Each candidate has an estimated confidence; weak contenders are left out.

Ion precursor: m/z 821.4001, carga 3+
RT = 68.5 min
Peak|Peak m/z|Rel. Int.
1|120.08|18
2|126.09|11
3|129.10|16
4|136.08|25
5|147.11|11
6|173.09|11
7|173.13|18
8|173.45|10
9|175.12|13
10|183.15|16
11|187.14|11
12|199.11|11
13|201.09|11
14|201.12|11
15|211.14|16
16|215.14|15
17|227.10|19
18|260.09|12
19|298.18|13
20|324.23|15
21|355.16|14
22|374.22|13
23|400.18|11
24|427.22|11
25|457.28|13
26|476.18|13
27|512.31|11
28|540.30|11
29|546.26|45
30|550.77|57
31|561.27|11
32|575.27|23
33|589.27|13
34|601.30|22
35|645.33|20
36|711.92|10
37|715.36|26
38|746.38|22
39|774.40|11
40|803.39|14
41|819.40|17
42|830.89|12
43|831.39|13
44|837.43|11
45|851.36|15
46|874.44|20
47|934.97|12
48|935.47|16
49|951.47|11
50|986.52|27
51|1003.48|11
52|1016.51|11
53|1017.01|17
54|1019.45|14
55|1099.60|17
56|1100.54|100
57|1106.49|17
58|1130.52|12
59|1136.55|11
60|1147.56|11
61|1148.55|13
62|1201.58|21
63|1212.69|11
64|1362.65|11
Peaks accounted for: 175.12 -> y1 | 374.22 -> y3 | 546.26 -> y5 | 645.33 -> y6 | 746.38 -> y7 | 874.44 -> y8 | 1003.48 -> y9 | 1100.54 -> y10 | 550.77 -> y10²⁺ | 1201.58 -> y11 | 601.30 -> y11²⁺ | 201.09 -> b2 | 476.18 -> b5 | 589.27 -> b6 | 851.36 -> b8 | 1362.65 -> b13 | 1130.52 -> b11-H2O | 173.09 -> a2 | 561.27 -> a6 | 173.13 -> int VT-CO | 187.14 -> int TI-CO | 199.11 -> int TP | 201.12 -> int VT | 215.14 -> int TI | 227.10 -> int PE | 298.18 -> int PVT | 355.16 -> int PEQ | 512.31 -> int PVTIT | 120.08 -> immonium F
Interpretation: AESGMIFDPVTITPEQTVGDAQR - confident, 99%
Chemical formula: C105H168N28O38S
Calculated mass: 2461.1795 Da
Error: -0.4 ppm
Matched intensity: 54%
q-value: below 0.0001
Neutral mass: 2461.178 Da
Further peaks fit a co-eluting peptide: SGDFPTVVSPNPENAEAMSMAIAK [z=3] - 147.11 -> y1 | 260.09 -> b3 | 803.39 -> b8 | 951.47 -> y9 | 1136.55 -> y11

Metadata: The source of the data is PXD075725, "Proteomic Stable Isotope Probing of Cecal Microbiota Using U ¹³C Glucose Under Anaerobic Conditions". Proteomic stable isotope probing was used to identify active members of mouse cecal microbiota that assimilate carbon from glucose. Cecal microbiota were incubated anaerobically in deoxygenated M9 medium with 100% U-13C glucose, and proteins were analysed by metaproteomics to measure 13C incorporation. Proteins extracted from anaerobic cultures, FASP trypsin digestion (30 kDa filters), desalted; 1 µg peptides on XSelect CSH C18 nanoLC, 90 min gradient, Orbitrap Fusion DDA, HCD MS2 at 30,000 resolution, 5 m/z isolation window. Sample details: organism: mouse cecal microbiota; treatment: 100% U-13C glucose labelling; medium: deoxygenated M9 medium with 0.3 g/L sodium thioglycolate; setting: anaerobic incubation. Proteolytic enzyme: trypsin. Instrument: Orbitrap Fusion Lumos (fragmentation by HCD).